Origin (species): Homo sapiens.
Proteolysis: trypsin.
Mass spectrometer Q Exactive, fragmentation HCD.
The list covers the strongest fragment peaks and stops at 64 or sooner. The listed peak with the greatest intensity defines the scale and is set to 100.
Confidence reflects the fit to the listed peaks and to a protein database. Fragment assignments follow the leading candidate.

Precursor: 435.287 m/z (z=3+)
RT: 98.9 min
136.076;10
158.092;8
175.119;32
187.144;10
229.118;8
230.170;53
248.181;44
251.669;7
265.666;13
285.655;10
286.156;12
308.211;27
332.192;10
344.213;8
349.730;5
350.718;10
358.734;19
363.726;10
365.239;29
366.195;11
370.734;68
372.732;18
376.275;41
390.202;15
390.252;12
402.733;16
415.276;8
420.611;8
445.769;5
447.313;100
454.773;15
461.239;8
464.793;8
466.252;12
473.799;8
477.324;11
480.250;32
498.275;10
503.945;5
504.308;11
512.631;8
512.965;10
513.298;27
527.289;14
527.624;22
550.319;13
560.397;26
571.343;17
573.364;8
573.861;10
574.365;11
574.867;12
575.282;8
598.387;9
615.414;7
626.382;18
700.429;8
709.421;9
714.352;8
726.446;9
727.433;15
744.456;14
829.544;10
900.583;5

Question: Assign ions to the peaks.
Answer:
- y(2)+, 447.313
- cleaved tag, 230.170
- y(1)+, 376.275
- b(3)-NH3+, 513.298
- y(3)+, 560.397
- b(4)-NH3+, 626.382
- b(5)++, 372.732
- b(5)-NH3+, 727.433
- b(5)+, 744.456
- b(3)++, 265.666
- b(5)-H2O++, 363.726
- b(5)-H2O+, 726.446
- b(7)++, 464.793

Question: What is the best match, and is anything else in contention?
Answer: [+229.1629]-RGSLTIAK[+229.1629] (confident, 98%)

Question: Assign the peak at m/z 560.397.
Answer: It is y(3)+ at m/z 560.397: the last 3 residues (IAK), charge 1+.